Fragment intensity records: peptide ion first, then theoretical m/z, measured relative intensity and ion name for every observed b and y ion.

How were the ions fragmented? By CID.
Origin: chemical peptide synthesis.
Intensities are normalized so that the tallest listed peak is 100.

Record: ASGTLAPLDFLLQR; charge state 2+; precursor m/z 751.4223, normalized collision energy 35
216.098, 1 "b3";
303.178, 3 "y2";
317.146, 4 "b4";
430.230, 9 "b5";
501.267, 25 "b6";
501.293, 25 "y8++";
529.346, 11 "y4";
593.353, 3 "y10++";
672.388, 14 "y12++";
676.414, 15 "y5";
711.404, 25 "b8";
791.441, 8 "y6";
826.430, 9 "b9";
904.525, 5 "y7";
973.499, 9 "b10";
1001.578, 100 "y8";
1072.615, 35 "y9";
1086.583, 10 "b11";
1185.699, 13 "y10";
1199.667, 7 "b12";
1286.747, 1 "y11";
1327.726, 9 "b13";
1343.768, 2 "y12"

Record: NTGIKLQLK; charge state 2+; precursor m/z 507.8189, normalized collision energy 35
147.113, 6 "y1";
216.098, 36 "b2";
251.173, 1 "y4++";
260.197, 12 "y2";
273.119, 25 "b3";
314.195, 3 "b6++";
315.221, 4 "y5++";
378.224, 1 "b7++";
386.203, 15 "b4";
388.255, 8 "y3";
400.274, 83 "y7++";
434.766, 1 "b8++";
450.797, 96 "y8++";
501.340, 37 "y4";
514.298, 2 "b5";
627.382, 10 "b6";
629.434, 71 "y5";
742.519, 23 "y6";
755.441, 19 "b7";
799.540, 100 "y7";
868.525, 34 "b8";
900.588, 4 "y8"

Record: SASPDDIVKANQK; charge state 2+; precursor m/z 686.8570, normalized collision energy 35
246.108, 2 "b3";
275.171, 2 "y2";
343.161, 1 "b4";
344.211, 1 "y6++";
389.214, 5 "y3";
457.235, 1 "b9++";
458.188, 8 "b5";
458.267, 8 "y8++";
460.251, 12 "y4";
492.753, 1 "b10++";
515.780, 4 "y9++";
564.306, 100 "y10++";
573.215, 4 "b6";
588.346, 16 "y5";
607.822, 70 "y11++";
613.804, 2 "b12++";
643.341, 5 "y12++";
785.368, 4 "b8";
800.499, 10 "y7";
913.463, 1 "b9";
915.526, 12 "y8";
984.500, 4 "b10";
1030.553, 3 "y9";
1098.543, 4 "b11";
1127.605, 13 "y10";
1214.638, 3 "y11";
1226.601, 4 "b12"

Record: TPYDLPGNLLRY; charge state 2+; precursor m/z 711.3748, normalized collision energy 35
199.108, 1 "b2";
338.182, 4 "y2";
362.171, 3 "b3";
416.737, 3 "y7++";
451.266, 4 "y3";
473.279, 3 "y8++";
477.198, 16 "b4";
530.793, 1 "y9++";
564.350, 3 "y4";
590.282, 19 "b5";
612.325, 4 "y10++";
620.838, 15 "b11++";
660.851, 12 "y11++";
678.393, 2 "y5";
687.335, 1 "b6";
735.415, 6 "y6";
744.356, 1 "b7";
832.468, 100 "y7";
858.399, 1 "b8";
945.552, 14 "y8";
971.483, 1 "b9";
1060.579, 11 "y9";
1084.567, 1 "b10";
1223.642, 7 "y10";
1240.668, 1 "b11";
1320.695, 1 "y11"

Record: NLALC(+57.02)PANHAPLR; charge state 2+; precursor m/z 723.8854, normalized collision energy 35
228.134, 15 "b2";
288.203, 3 "y2";
299.171, 27 "b3";
385.256, 28 "y3";
389.720, 3 "y7++";
412.255, 36 "b4";
438.246, 10 "y8++";
456.293, 20 "y4";
496.243, 3 "b9++";
518.261, 11 "y9++";
531.761, 5 "b10++";
572.286, 14 "b5";
574.803, 16 "y10++";
580.287, 15 "b11++";
593.352, 26 "y5";
610.322, 51 "y11++";
666.864, 22 "y12++";
669.339, 8 "b6";
707.395, 100 "y6";
740.376, 1 "b7";
778.432, 5 "y7";
854.419, 5 "b8";
875.485, 92 "y8";
991.478, 14 "b9";
1035.515, 60 "y9";
1062.515, 29 "b10";
1148.599, 25 "y10";
1159.568, 2 "b11";
1219.636, 10 "y11";
1272.652, 6 "b12"

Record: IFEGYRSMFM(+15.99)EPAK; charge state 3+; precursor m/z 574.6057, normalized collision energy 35
218.150, 1 "y2";
261.160, 11 "b2";
296.144, 1 "y5++";
315.203, 1 "y3";
369.678, 1 "y6++";
383.698, 1 "b6++";
390.202, 3 "b3";
427.214, 4 "b7++";
435.198, 1 "y7++";
444.245, 3 "y4";
447.224, 1 "b4";
478.714, 1 "y8++";
492.734, 2 "b8++";
556.765, 16 "y9++";
566.268, 15 "b9++";
591.281, 1 "y5";
610.287, 1 "b5";
638.297, 3 "y10++";
666.807, 21 "y11++";
704.307, 1 "b11++";
731.329, 100 "y12++";
738.349, 4 "y6";
752.834, 2 "b12++";
766.388, 1 "b6";
788.352, 2 "b13++";
804.863, 25 "y13++";
853.420, 1 "b7";
869.390, 1 "y7";
956.422, 1 "y8";
984.461, 1 "b8";
1112.523, 1 "y9";
1278.565, 1 "b10"

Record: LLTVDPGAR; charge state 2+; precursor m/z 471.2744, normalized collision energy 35
175.119, 1 "y1";
227.175, 32 "b2";
246.156, 1 "y2";
258.132, 1 "y5++";
303.178, 1 "y3";
307.666, 1 "y6++";
328.223, 11 "b3";
358.190, 10 "y7++";
400.230, 25 "y4";
414.732, 2 "y8++";
427.292, 6 "b4";
515.257, 18 "y5";
542.318, 13 "b5";
614.326, 17 "y6";
639.371, 1 "b6";
696.393, 1 "b7";
715.373, 100 "y7";
767.430, 1 "b8";
828.457, 1 "y8"

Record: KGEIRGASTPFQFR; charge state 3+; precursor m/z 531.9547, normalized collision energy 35
158.087, 1 "b3++";
175.119, 3 "y1";
186.124, 1 "b2";
299.161, 1 "y4++";
315.166, 1 "b3";
321.190, 1 "b6++";
322.187, 2 "y2";
347.687, 33 "y5++";
356.709, 1 "b7++";
398.211, 3 "y6++";
400.225, 2 "b8++";
428.250, 5 "b4";
450.246, 12 "y3";
450.749, 12 "b9++";
477.246, 1 "y8++";
505.756, 7 "y9++";
572.809, 1 "b11++";
583.807, 2 "y10++";
584.352, 3 "b5";
597.314, 10 "y4";
636.838, 2 "b12++";
640.349, 15 "y11++";
641.373, 17 "b6";
694.367, 35 "y5";
704.870, 18 "y12++";
710.373, 3 "b13++";
712.410, 2 "b7";
733.381, 100 "y13++";
795.415, 2 "y6";
799.442, 1 "b8";
882.447, 4 "y7";
900.490, 2 "b9";
953.484, 1 "y8";
997.543, 1 "b10";
1010.505, 1 "y9";
1144.611, 1 "b11";
1166.607, 1 "y10"

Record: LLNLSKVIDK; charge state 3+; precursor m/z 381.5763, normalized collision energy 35
147.113, 2 "y1";
188.116, 1 "y3++";
227.175, 9 "b2";
237.650, 1 "y4++";
262.140, 1 "y2";
301.697, 1 "y5++";
335.218, 3 "b6++";
341.218, 1 "b3";
345.213, 2 "y6++";
375.224, 4 "y3";
401.755, 4 "y7++";
441.295, 1 "b8++";
454.302, 1 "b4";
458.777, 100 "y8++";
474.292, 4 "y4";
498.808, 2 "b9++";
515.319, 60 "y9++";
541.334, 1 "b5";
602.387, 1 "y5";
669.429, 1 "b6";
689.419, 3 "y6";
768.498, 1 "b7";
802.503, 1 "y7";
881.582, 1 "b8";
916.546, 1 "y8"

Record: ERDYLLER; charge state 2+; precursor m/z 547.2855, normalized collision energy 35
175.119, 12 "y1";
286.151, 5 "b2";
304.162, 8 "y2";
339.166, 1 "b5++";
347.200, 1 "y5++";
395.708, 1 "b6++";
401.178, 16 "b3";
417.246, 9 "y3";
460.230, 1 "b7++";
482.764, 100 "y7++";
530.330, 10 "y4";
564.241, 1 "b4";
677.325, 6 "b5";
693.393, 24 "y5";
790.409, 19 "b6";
808.420, 17 "y6";
919.452, 33 "b7"

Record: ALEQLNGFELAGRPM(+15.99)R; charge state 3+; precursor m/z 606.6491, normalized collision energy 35
175.119, 1 "y1";
185.128, 5 "b2";
288.158, 1 "y4++";
314.171, 4 "b3";
316.668, 1 "y5++";
322.154, 3 "y2";
352.187, 2 "y6++";
408.729, 2 "y7++";
419.207, 1 "y3";
442.230, 7 "b4";
473.250, 4 "y8++";
546.785, 4 "y9++";
555.314, 13 "b5";
575.295, 22 "y10++";
575.308, 22 "y4";
632.317, 56 "y11++";
632.330, 56 "y5";
669.357, 1 "b6";
688.859, 45 "y12++";
700.370, 2 "b13++";
726.378, 1 "b7";
748.896, 1 "b14++";
752.888, 46 "y13++";
816.451, 4 "y7";
817.409, 100 "y14++";
822.414, 5 "b15++";
873.951, 1 "y15++";
1002.489, 1 "b9";
1115.573, 1 "b10";
1263.626, 1 "y11"